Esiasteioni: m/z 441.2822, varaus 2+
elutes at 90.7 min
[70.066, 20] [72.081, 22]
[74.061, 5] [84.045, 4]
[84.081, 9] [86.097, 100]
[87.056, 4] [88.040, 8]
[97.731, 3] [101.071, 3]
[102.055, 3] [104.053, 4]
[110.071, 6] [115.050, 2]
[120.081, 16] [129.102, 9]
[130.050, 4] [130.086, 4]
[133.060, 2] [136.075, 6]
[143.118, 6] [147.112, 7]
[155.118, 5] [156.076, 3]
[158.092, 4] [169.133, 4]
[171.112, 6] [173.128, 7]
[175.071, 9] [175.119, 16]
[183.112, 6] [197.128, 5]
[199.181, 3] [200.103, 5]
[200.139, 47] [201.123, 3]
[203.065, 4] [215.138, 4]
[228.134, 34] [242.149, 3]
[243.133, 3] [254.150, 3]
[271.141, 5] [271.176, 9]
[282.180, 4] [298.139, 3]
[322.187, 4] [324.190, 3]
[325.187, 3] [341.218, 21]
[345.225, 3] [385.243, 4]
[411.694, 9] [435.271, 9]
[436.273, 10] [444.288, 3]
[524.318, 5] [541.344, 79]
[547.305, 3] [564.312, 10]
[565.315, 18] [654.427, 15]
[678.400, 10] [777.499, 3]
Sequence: NLIPVGLR (confidence 0.98)
PTMs: none | Explained intensity: 63% | Bond coverage: 5 of 7 | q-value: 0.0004 | Cleavage: one end was not made by the enzyme
What each peak is:
y1 +R 175.119
y3 +GL 345.225
y4 +V 444.288
y5 +P 541.344
y5++ 271.176
y6 +I 654.427
b2 +NL 228.134
b3 +I 341.218
y1-NH3 158.092
y5-NH3 524.318
b3-NH3 324.190
a1 87.056
a2 200.139
int. GL-CO 143.118
int. PV-CO 169.133
int. GL 171.112
int. PV 197.128
int. PVG 254.150
Imm-P 70.066
Imm-V 72.081
Imm-L/I 86.097

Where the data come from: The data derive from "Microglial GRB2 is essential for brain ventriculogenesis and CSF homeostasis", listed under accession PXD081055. organism=Mus musculus. The study asks how loss of the adaptor protein GRB2 in microglia affects brain development and cerebrospinal fluid homeostasis. Whole brains from control (Grb2 fl/fl) mice and hydrocephalic mice with microglia-specific Grb2 deletion (Cx3cr1-Cre Grb2 fl/fl) were compared by label-free proteomics. Conditions of this sample: material: whole brain; genotype: wild type (Grb2 fl/fl control). Enzymatic digestion was performed using trypsin. Instrument used: Q Exactive Plus. Fragmentation used: HCD.